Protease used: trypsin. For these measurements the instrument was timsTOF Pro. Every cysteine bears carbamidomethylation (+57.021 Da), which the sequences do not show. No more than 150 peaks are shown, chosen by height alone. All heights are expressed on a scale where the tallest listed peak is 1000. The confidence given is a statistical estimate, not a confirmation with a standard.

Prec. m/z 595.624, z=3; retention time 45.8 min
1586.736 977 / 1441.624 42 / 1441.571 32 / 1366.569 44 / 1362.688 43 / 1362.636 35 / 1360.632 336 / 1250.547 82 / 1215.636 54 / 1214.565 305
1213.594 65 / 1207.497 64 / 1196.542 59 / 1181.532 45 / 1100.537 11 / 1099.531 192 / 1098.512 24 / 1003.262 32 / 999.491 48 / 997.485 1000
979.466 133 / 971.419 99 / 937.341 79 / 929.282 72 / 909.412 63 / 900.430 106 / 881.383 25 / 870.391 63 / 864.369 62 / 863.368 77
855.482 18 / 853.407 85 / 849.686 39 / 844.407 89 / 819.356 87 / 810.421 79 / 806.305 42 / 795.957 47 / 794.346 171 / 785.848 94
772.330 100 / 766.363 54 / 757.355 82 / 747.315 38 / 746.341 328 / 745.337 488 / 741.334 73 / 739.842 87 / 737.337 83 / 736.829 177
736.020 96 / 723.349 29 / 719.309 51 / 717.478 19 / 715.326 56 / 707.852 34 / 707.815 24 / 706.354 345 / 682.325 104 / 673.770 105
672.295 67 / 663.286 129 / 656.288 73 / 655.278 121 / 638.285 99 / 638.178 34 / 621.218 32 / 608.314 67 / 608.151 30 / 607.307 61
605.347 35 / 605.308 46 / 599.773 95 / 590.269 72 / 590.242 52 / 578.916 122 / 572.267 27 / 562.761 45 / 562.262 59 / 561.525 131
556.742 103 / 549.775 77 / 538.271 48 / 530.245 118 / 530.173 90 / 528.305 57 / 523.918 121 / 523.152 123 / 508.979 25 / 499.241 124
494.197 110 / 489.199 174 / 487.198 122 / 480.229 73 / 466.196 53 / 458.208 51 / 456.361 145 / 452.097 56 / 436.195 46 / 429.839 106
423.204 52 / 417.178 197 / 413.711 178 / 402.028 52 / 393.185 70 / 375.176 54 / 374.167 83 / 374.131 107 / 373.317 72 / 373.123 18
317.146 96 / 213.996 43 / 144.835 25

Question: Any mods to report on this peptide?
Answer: No, nothing to report.

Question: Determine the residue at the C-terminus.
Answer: That is lysine (K).

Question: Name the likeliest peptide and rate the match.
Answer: VVPEFDTPGHTQSWGK [99%]

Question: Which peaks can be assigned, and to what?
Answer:
* 997.485 = y9
* 1586.736 = y14
* 745.337 = y13++
* 706.354 = y6
* 1360.632 = y12
* 736.829 = y13-NH3++
* 489.199 = int(PEFD)
* 979.466 = y9-H2O
* 499.241 = y9++
* 900.430 = y8
* 317.146 = int(TQS)
* 737.337 = y13-NH3++ iso1
* 549.775 = y10++
* 672.295 = y12-NH3++
* 1196.542 = y11-NH3
* 605.308 = y5

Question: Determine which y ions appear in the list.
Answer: y5, y6, y8, y9, y10, y12, y13 and y14.

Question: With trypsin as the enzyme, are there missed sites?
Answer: None were missed.